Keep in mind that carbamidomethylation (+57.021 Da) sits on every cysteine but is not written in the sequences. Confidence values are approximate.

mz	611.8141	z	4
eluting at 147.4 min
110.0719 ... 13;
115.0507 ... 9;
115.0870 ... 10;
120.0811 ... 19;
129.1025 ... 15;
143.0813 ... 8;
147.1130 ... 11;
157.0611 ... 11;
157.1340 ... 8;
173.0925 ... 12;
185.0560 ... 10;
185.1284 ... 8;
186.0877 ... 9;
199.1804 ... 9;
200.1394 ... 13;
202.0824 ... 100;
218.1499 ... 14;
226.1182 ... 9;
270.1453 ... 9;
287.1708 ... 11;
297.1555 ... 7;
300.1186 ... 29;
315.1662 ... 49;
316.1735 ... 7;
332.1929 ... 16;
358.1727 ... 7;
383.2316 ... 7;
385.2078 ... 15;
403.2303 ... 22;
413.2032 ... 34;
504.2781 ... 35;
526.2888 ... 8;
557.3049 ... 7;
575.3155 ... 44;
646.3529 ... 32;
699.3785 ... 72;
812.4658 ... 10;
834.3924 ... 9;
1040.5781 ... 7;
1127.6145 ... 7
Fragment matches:
110.0719 Imm-H
115.0507 internal GG
115.0870 internal AA-CO
120.0811 Imm-F
129.1025 y1-H2O
143.0813 internal AA
147.1130 y1
157.1340 internal LA-CO
173.0925 internal AT
185.0560 b2-NH3
185.1284 internal LA
186.0877 internal AN
200.1394 y2-H2O
202.0824 b2
218.1499 y2
287.1708 a3
297.1555 b3-H2O
315.1662 b3
332.1929 y3
358.1727 internal ATAN
403.2303 y4
504.2781 y5
557.3049 y6-H2O
575.3155 y6
646.3529 y7
Interpretation: SNIISFTHGFHGVSGGSLAATANAK (0.90)
PTMs: none; Monoisotopic mass: 2443.2244 Da; Precursor mass error: +1.2 ppm; Organism: Bordetella bronchiseptica; Observed mass: 2443.227 Da

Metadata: Organism of origin: Bordetella bronchiseptica. Sample details: material: cells; medium: Stainer-Scholte medium. The digestion used trypsin. What were the spectra measured on? Q Exactive.